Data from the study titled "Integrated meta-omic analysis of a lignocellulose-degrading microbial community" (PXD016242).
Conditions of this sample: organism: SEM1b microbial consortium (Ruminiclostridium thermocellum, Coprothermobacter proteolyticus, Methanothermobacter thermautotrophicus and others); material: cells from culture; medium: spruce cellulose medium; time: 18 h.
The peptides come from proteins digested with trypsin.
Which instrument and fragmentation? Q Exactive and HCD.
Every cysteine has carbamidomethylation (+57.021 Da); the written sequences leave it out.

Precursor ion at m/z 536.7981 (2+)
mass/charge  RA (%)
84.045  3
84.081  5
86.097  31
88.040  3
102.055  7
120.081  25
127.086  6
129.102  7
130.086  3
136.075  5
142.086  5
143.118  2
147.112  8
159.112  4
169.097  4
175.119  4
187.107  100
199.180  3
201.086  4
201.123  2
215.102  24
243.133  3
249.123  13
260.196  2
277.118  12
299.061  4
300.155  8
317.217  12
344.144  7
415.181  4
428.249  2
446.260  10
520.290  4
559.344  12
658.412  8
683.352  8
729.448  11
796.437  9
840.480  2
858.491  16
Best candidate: DVEAVIEGLK [high, 99%]
Modifications: none
Precursor mass error: +0.4 ppm
Bonds covered: 8 of 9
Precursor neutral mass: 1071.582 Da
Order not shown by the fragments: D1-V2
Assigned peaks: y1 +K = 147.112, y2 +L = 260.196, y3 +G = 317.217, y4 +E = 446.260, y5 +I = 559.344, y6 +V = 658.412, y7 +A = 729.448, y8 +E = 858.491, b2 +DV = 215.102, b3 +E = 344.144, b4 +A = 415.181, y1-H2O = 129.102, y1-NH3 = 130.086, y4-H2O = 428.249, y8-H2O = 840.480, a1 = 88.040, a2 = 187.107, internal EA = 201.086, internal IE = 243.133, internal VEA = 300.155, imm. E-H2O = 84.045, imm. K-NH3 = 84.081, imm. L/I = 86.097, imm. E = 102.055